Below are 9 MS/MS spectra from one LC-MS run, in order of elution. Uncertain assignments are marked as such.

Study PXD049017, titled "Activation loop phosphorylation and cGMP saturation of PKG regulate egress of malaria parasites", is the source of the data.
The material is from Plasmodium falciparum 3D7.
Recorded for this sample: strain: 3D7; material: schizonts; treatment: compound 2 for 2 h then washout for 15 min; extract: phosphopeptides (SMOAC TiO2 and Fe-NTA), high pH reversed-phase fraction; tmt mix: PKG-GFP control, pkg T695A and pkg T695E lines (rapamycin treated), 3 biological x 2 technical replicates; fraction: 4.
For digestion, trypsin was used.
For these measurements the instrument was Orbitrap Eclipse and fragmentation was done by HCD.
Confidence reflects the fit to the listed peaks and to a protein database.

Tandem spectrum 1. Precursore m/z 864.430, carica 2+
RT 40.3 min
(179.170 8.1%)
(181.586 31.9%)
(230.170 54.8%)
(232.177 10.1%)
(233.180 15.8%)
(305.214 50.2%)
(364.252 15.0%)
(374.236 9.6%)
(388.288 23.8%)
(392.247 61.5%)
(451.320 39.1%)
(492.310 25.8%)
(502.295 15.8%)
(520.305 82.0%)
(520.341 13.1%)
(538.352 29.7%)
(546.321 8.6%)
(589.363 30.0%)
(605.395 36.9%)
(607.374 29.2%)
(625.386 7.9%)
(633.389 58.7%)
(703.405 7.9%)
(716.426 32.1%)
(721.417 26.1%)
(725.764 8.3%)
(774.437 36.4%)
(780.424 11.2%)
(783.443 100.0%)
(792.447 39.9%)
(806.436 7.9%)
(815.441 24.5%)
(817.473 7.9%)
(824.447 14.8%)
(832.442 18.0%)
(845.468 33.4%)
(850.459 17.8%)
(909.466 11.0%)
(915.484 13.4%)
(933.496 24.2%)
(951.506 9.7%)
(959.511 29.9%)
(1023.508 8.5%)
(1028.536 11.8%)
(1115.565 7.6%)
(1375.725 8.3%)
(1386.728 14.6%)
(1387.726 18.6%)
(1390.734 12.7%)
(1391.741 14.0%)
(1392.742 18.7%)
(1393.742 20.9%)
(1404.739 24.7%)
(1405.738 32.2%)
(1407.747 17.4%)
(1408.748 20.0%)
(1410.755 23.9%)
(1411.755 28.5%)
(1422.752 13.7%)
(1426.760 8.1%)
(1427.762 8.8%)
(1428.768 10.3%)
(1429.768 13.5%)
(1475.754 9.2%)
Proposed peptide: (tmtpro)-SQLM(ox)ENS(ph)SK(tmtpro), fair, 80% or (tmtpro)-SQLM(ox)ENSS(ph)K(tmtpro), speculative, 15%
Marked peaks, assuming the first:
- 451.320: y1
- 538.352: y2
- 392.247: b1
- 520.305: b2
- 633.389: b3
- 780.424: b4
- 909.466: b5
- 1023.508: b6
- 520.341: y2-18
- 607.374: y3-98
- 721.417: y4-98
- 850.459: y5-98
- 502.295: b2-18
- 716.426: b4-64
- 845.468: b5-64
- 959.511: b6-64
- 364.252: a1
- 492.310: a2
- 605.395: a3
- 815.441: precursor-98^2
- 305.214: tag ion

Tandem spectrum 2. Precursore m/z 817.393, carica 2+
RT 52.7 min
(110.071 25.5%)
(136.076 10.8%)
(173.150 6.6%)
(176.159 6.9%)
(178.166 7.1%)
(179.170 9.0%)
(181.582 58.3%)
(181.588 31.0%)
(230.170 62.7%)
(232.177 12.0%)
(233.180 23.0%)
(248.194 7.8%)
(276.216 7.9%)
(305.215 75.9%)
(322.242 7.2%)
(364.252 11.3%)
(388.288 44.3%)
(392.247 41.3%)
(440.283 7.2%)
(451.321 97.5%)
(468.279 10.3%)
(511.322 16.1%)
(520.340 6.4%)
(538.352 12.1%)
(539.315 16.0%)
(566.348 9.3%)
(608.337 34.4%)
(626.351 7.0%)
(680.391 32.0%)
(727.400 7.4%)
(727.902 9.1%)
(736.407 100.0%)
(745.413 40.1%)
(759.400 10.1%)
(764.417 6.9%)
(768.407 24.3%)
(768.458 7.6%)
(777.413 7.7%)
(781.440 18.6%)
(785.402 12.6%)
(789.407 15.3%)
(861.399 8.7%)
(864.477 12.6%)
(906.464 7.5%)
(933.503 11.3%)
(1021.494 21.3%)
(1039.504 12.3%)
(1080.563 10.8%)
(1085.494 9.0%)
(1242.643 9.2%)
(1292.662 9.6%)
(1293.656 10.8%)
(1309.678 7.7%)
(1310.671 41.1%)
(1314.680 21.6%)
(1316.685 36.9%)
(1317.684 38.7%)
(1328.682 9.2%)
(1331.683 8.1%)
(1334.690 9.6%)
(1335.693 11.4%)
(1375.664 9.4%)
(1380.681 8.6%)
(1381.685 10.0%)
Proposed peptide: (tmtpro)-SFS(ph)M(ox)TNDK(tmtpro), good, 90% or (tmtpro)-SFSM(ox)T(ph)NDK(tmtpro), speculative, 10%
Marked peaks, assuming the first:
- 451.321: y1
- 566.348: y2
- 680.391: y3
- 781.440: y4
- 392.247: b1
- 539.315: b2
- 764.417: y4-17
- 864.477: y5-64
- 608.337: b3-98
- 1085.494: b7-98
- 364.252: a1
- 511.322: a2
- 768.407: precursor-98^2
- 305.215: tag ion

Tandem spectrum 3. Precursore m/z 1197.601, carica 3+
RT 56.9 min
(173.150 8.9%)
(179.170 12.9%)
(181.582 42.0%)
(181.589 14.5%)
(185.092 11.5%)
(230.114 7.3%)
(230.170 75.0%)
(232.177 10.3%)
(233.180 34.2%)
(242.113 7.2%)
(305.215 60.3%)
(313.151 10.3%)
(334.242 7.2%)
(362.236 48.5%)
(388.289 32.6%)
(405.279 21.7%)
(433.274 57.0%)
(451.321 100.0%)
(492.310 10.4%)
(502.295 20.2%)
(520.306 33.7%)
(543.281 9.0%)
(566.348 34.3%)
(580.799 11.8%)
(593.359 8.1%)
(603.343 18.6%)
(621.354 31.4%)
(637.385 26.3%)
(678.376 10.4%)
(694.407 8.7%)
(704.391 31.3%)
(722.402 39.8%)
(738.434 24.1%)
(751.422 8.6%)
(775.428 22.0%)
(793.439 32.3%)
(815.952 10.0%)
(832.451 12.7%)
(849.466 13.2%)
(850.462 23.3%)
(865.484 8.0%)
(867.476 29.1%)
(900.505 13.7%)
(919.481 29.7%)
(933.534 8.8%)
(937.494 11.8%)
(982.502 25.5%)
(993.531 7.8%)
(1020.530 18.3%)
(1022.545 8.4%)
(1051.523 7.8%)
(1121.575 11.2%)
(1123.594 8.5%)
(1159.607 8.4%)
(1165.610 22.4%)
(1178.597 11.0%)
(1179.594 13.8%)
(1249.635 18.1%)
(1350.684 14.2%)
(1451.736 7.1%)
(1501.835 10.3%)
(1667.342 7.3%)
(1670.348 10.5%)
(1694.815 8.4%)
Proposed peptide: (tmtpro)-GASTTAGST(ph)TGATTGANAVQSK(tmtpro)DETADK(tmtpro), tentative, 45% or (tmtpro)-GASTTAGSTT(ph)GATTGANAVQSK(tmtpro)DETADK(tmtpro), speculative, 35% or (tmtpro)-GASTTAGSTTGAT(ph)TGANAVQSK(tmtpro)DETADK(tmtpro), speculative, 10% or (tmtpro)-GASTTAGS(ph)TTGATTGANAVQSK(tmtpro)DETADK(tmtpro), speculative, 10%
Marked peaks, assuming the first:
- 451.321: y1
- 566.348: y2
- 637.385: y3
- 738.434: y4
- 867.476: y5
- 982.502: y6
- 1501.835: y8
- 751.422: y8^2
- 900.505: y11^2
- 362.236: b1
- 433.274: b2
- 520.306: b3
- 621.354: b4
- 722.402: b5
- 793.439: b6
- 850.462: b7
- 937.494: b8
- 849.466: y5-18
- 502.295: b3-18
- 603.343: b4-18
- 704.391: b5-18
- 775.428: b6-18
- 832.451: b7-18
- 919.481: b8-18
- 1020.530: b9-98
- 1121.575: b10-98
- 1178.597: b11-98
- 1249.635: b12-98
- 1350.684: b13-98
- 1451.736: b14-98
- 334.242: a1
- 405.279: a2
- 492.310: a3
- 593.359: a4
- 694.407: a5
- 230.114: internal-TAG
- 305.215: tag ion
- 1179.594: b11-98 isotope

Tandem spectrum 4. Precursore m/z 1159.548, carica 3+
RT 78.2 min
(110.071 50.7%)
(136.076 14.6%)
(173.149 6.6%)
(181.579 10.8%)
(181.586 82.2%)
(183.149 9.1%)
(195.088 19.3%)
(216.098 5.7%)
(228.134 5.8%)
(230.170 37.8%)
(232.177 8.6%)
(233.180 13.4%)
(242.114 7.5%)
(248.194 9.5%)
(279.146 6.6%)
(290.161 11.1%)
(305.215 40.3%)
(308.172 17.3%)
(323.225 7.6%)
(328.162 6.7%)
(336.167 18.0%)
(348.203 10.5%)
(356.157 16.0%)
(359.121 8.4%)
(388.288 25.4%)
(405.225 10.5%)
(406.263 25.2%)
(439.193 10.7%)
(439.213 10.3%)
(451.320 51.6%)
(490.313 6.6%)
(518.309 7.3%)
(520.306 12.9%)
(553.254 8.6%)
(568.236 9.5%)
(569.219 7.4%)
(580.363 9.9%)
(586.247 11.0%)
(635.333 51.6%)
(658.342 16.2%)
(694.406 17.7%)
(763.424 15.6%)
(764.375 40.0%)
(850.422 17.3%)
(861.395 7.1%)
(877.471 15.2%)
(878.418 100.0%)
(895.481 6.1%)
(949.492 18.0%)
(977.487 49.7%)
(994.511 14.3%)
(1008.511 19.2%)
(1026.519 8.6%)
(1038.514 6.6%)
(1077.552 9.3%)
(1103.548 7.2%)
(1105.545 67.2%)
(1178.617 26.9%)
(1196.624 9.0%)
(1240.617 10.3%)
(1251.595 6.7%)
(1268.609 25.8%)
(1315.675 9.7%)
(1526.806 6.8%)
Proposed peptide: (tmtpro)-TNDENVQYPSGNTEPIHGIMNS(ph)NEK(tmtpro), firm, 99%
Marked peaks:
- 451.320: y1
- 580.363: y2
- 694.406: y3
- 406.263: b1
- 520.306: b2
- 635.333: b3
- 764.375: b4
- 878.418: b5
- 977.487: b6
- 1105.545: b7
- 1268.609: b8
- 1251.595: b20^2
- 763.424: y4-98
- 877.471: y5-98
- 1008.511: y6-98
- 1178.617: y8-98
- 1315.675: y9-98
- 658.342: y9-98^2
- 850.422: a5
- 949.492: a6
- 1077.552: a7
- 1240.617: a8
- 195.088: internal-HG
- 216.098: internal-NT
- 228.134: internal-VQ
- 242.114: internal-PSG
- 308.172: internal-IHG
- 348.203: internal-PIH
- 356.157: internal-PSGN
- 359.121: internal-NDE
- 405.225: internal-PIHG
- 439.213: internal-HGIM
- 518.309: internal-PIHGI
- 586.247: internal-PSGNTE
- 110.071: imm. H
- 136.076: imm. Y
- 305.215: tag ion

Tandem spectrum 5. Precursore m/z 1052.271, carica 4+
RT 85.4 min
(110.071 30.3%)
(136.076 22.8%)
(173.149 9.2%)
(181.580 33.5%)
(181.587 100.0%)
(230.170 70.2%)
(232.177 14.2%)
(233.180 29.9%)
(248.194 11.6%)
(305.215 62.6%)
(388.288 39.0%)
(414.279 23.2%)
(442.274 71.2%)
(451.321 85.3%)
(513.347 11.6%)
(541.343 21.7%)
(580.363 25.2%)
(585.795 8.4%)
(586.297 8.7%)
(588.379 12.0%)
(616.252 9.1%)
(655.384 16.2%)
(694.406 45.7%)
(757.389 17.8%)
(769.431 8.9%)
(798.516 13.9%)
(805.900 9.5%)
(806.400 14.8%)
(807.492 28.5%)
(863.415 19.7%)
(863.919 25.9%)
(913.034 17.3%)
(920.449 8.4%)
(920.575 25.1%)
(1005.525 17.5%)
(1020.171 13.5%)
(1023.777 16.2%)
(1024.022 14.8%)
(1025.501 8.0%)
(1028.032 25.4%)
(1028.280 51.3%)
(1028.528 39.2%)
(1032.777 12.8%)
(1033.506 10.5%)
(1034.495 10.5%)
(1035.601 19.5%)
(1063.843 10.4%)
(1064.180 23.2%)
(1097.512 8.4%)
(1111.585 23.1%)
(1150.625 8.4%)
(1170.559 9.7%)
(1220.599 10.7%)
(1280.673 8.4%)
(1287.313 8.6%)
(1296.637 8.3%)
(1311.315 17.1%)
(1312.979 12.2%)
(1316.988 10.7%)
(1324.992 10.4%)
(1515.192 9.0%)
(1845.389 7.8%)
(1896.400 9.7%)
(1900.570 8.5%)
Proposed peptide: (tmtpro)-HVNNNLDNNRDDIC(cam)S(ph)TDLK(tmtpro)EDDILNEK(tmtpro), fair, 80% or (tmtpro)-HVNNNLDNNRDDIC(cam)ST(ph)DLK(tmtpro)EDDILNEK(tmtpro), speculative, 15%
Marked peaks, assuming the first:
- 451.321: y1
- 580.363: y2
- 694.406: y3
- 807.492: y4
- 920.575: y5
- 1035.601: y6
- 1150.625: y7
- 913.034: y10^2
- 442.274: b1
- 541.343: b2
- 655.384: b3
- 769.431: b4
- 1111.585: b7
- 805.900: b11^2
- 863.415: b12^2
- 414.279: a1
- 513.347: a2
- 110.071: imm. H
- 305.215: tag ion
- 806.400: b11^2 isotope
- 863.919: b12^2 isotope

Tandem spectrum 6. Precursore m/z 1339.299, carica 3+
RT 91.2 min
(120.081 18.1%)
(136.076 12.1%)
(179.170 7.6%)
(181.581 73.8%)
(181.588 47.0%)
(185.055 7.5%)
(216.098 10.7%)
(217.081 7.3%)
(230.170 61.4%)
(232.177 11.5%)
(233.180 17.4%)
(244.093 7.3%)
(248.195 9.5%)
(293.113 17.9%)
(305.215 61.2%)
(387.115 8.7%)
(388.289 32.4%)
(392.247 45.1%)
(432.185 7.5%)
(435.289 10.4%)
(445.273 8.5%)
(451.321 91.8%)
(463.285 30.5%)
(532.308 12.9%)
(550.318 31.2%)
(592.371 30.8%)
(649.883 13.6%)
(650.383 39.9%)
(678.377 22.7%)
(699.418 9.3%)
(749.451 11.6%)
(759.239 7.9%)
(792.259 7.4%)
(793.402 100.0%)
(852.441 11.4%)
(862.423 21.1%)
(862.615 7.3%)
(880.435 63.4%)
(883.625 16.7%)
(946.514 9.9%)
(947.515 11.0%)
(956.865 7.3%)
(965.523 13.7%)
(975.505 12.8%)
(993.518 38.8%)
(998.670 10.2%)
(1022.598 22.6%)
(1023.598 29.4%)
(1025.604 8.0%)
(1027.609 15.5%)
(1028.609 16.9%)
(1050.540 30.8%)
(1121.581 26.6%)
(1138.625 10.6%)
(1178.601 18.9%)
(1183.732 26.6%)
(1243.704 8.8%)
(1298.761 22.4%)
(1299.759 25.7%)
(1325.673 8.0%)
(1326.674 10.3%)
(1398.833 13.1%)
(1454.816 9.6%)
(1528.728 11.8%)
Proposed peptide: (tmtpro)-SASQDSLGAGFSDS(ph)DSDSEYEVVDGENK(tmtpro)K(tmtpro), speculative, 30% or (tmtpro)-SASQDSLGAGFSDSDS(ph)DSEYEVVDGENK(tmtpro)K(tmtpro), speculative, 25% or (tmtpro)-SASQDSLGAGFS(ph)DSDSDSEYEVVDGENK(tmtpro)K(tmtpro), speculative, 20% or (tmtpro)-SASQDSLGAGFSDSDSDS(ph)EYEVVDGENK(tmtpro)K(tmtpro), speculative, 20%
Marked peaks, assuming the first:
- 451.321: y1
- 883.625: y2
- 1183.732: y5
- 592.371: y5^2
- 1298.761: y6
- 649.883: y6^2
- 699.418: y7^2
- 392.247: b1
- 463.285: b2
- 550.318: b3
- 678.377: b4
- 793.402: b5
- 880.435: b6
- 993.518: b7
- 1050.540: b8
- 1121.581: b9
- 1178.601: b10
- 1325.673: b11
- 445.273: b2-18
- 532.308: b3-18
- 862.423: b6-18
- 975.505: b7-18
- 435.289: a2
- 650.383: a4
- 852.441: a6
- 965.523: a7
- 216.098: internal-SQ
- 217.081: internal-SE
- 244.093: internal-QD
- 293.113: internal-EY
- 120.081: imm. F
- 136.076: imm. Y
- 305.215: tag ion
- 1299.759: y6 isotope
- 1326.674: b11 isotope

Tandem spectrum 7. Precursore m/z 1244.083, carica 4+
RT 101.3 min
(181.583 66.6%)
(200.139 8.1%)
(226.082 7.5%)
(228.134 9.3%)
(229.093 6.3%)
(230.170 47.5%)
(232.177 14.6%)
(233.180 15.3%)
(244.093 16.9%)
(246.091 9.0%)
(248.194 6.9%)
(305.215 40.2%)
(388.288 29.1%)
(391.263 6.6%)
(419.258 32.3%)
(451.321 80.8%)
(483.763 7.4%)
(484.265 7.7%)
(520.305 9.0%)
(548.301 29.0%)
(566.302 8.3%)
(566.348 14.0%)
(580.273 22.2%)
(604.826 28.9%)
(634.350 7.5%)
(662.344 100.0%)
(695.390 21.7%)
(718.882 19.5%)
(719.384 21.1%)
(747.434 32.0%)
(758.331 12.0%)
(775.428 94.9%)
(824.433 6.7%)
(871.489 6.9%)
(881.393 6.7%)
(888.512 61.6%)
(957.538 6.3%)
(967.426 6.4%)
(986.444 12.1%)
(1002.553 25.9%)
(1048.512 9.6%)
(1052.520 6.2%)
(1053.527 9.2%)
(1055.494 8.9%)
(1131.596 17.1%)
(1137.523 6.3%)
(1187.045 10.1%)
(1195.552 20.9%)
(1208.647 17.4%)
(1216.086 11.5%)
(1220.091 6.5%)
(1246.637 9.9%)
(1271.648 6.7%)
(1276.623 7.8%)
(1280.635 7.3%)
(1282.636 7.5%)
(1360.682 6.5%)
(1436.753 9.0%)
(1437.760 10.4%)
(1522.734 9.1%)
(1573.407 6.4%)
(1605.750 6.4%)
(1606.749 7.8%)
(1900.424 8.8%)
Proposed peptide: (tmtpro)-NENLLNENNMDNINMQEK(tmtpro)S(ph)ETEEDLDLERDEDK(tmtpro), tentative, 60% or (tmtpro)-NENLLNENNMDNINMQEK(tmtpro)SET(ph)EEDLDLERDEDK(tmtpro), speculative, 30%
Marked peaks, assuming the first:
- 451.321: y1
- 566.348: y2
- 695.390: y3
- 483.763: y5^2
- 1208.647: y7
- 604.826: y7^2
- 1436.753: y9
- 718.882: y9^2
- 419.258: b1
- 548.301: b2
- 662.344: b3
- 775.428: b4
- 888.512: b5
- 1002.553: b6
- 1131.596: b7
- 1605.750: b11
- 871.489: b5-17
- 391.263: a1
- 520.305: a2
- 634.350: a3
- 747.434: a4
- 200.139: internal-NL-28
- 226.082: internal-EN-18
- 228.134: internal-NL
- 229.093: internal-NN
- 244.093: internal-EN
- 246.091: internal-NM
- 305.215: tag ion
- 484.265: y5^2 isotope
- 719.384: y9^2 isotope
- 1437.760: y9 isotope
- 1606.749: b11 isotope

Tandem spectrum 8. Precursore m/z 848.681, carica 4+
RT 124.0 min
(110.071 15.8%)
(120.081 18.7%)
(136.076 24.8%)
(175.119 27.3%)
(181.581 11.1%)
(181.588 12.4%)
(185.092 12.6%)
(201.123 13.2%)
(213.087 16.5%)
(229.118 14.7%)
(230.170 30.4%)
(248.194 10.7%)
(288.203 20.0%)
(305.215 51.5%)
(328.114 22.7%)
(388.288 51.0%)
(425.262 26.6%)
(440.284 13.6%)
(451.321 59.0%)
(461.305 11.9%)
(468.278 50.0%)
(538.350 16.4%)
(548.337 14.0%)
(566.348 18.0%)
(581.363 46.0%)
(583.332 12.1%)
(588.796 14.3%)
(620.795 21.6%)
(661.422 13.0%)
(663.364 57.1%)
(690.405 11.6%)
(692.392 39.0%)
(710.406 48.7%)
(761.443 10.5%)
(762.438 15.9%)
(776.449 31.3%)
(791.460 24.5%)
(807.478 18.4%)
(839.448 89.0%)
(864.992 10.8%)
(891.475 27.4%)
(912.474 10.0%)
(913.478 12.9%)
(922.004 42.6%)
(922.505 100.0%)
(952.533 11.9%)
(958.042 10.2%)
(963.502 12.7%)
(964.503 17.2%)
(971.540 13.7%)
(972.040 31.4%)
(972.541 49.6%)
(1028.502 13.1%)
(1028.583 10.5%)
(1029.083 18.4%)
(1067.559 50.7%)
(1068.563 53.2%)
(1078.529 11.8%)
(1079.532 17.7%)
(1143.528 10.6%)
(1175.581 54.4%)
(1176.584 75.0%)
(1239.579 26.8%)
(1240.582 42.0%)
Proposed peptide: (tmtpro)-YLEELDIK(tmtpro)DDVLPDDS(ph)ASM(ox)IHIR, tentative, 55% or (tmtpro)-YLEELDIK(tmtpro)DDVLPDDSAS(ph)M(ox)IHIR, tentative, 45%
Marked peaks, assuming the first:
- 175.119: y1
- 288.203: y2
- 425.262: y3
- 538.350: y4
- 468.278: b1
- 581.363: b2
- 710.406: b3
- 839.448: b4
- 952.533: b5
- 1067.559: b6
- 922.004: b10^2
- 971.540: b11^2
- 912.474: y8-98
- 1239.579: y11-98
- 692.392: b3-18
- 440.284: a1
- 328.114: internal-PDD
- 661.422: internal-DIK(tmtpro)
- 663.364: internal-K(tmtpro)DD
- 762.438: internal-K(tmtpro)DDV
- 776.449: internal-DIK(tmtpro)D
- 110.071: imm. H
- 136.076: imm. Y
- 305.215: tag ion
- 972.040: b11^2 isotope
- 972.541: b11^2 2nd isotope
- 1068.563: b6 isotope

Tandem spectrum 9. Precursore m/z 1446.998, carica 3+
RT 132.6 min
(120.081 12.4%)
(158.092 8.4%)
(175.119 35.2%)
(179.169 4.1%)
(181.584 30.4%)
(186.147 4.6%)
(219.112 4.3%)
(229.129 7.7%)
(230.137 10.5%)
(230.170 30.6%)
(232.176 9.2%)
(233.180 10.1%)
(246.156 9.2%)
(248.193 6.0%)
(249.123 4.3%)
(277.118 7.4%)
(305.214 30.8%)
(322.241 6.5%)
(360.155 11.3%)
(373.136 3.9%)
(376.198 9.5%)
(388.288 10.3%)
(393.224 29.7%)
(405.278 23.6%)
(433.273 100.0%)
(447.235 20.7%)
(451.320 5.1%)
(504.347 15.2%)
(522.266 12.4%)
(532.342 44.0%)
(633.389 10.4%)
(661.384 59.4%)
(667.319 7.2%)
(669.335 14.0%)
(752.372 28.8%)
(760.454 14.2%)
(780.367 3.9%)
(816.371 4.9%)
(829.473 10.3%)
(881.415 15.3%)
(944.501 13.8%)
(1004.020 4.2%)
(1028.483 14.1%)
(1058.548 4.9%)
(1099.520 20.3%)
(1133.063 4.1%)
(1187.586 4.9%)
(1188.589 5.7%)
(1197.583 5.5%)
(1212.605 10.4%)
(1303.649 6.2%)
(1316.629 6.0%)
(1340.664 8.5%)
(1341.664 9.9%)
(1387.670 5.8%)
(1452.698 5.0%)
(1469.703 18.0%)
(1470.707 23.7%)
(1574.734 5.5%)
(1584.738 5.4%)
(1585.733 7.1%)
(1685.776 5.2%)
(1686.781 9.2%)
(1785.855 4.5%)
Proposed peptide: (tmtpro)-QVEVS(ph)DNEEAADK(tmtpro)EEEVTDEQLAFEM(ox)FEFAR, firm, 99%
Marked peaks:
- 175.119: y1
- 246.156: y2
- 393.224: y3
- 522.266: y4
- 669.335: y5
- 816.371: y6
- 433.273: b1
- 532.342: b2
- 661.384: b3
- 760.454: b4
- 158.092: y1-17
- 229.129: y2-17
- 376.198: y3-17
- 752.372: y6-64
- 881.415: y7-64
- 1028.483: y8-64
- 1099.520: y9-64
- 1212.605: y10-64
- 1340.664: y11-64
- 1469.703: y12-64
- 1584.738: y13-64
- 1685.776: y14-64
- 829.473: b5-98
- 944.501: b6-98
- 1058.548: b7-98
- 1187.586: b8-98
- 1316.629: b9-98
- 1387.670: b10-98
- 405.278: a1
- 504.347: a2
- 633.389: a3
- 219.112: internal-AF
- 249.123: internal-FE-28
- 277.118: internal-FE
- 373.136: internal-NEE
- 120.081: imm. F
- 305.214: tag ion
- 1188.589: b8-98 isotope
- 1341.664: y11-64 isotope
- 1470.707: y12-64 isotope
- 1585.733: y13-64 isotope
- 1686.781: y14-64 isotope